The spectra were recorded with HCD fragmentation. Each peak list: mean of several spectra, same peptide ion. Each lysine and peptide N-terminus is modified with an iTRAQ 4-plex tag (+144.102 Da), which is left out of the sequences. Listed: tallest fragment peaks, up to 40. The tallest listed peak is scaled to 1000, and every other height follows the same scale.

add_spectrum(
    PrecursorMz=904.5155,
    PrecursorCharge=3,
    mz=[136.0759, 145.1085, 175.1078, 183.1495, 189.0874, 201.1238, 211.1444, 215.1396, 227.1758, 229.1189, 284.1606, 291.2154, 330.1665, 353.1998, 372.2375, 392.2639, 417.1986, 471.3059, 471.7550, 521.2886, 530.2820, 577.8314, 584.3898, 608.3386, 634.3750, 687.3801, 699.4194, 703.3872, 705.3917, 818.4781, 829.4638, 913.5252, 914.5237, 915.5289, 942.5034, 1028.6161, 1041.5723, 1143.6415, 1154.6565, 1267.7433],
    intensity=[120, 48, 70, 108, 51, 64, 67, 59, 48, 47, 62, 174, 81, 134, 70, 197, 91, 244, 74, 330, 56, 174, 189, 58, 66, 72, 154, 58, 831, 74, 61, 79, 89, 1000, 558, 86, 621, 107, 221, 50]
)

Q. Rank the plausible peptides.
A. NLVIDENVILSTLDIPLPSETK (firm, 99%)

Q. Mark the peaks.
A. 291.2154 is y1, 392.2639 is y2, 608.3386 is y4, 705.3917 is y5, 353.1998 is y5++, 818.4781 is y6, 915.5289 is y7, 1028.6161 is y8, 1143.6415 is y9, 372.2375 is b2, 471.3059 is b3, 584.3898 is b4, 699.4194 is b5, 942.5034 is b7, 1041.5723 is b8, 1154.6565 is b9, 1267.7433 is b10, 687.3801 is y5-H2O, 183.1495 is internal-IP-CO, 189.0874 is internal-ST, 201.1238 is internal-LS, 211.1444 is internal-IP, 215.1396 is internal-TL, 227.1758 is internal-IL, 229.1189 is internal-ID, 330.1665 is internal-TLD, 417.1986 is internal-STLD, 145.1085 is tag ion

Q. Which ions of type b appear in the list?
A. b2, b3, b4, b5, b7, b8, b9 and b10.

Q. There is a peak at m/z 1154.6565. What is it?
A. For m/z 1154.6565, the assignment is b9: the first 9 residues (NLVIDENVI), charge 1+.

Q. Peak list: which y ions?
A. y1, y2, y4, y5, y6, y7, y8 and y9.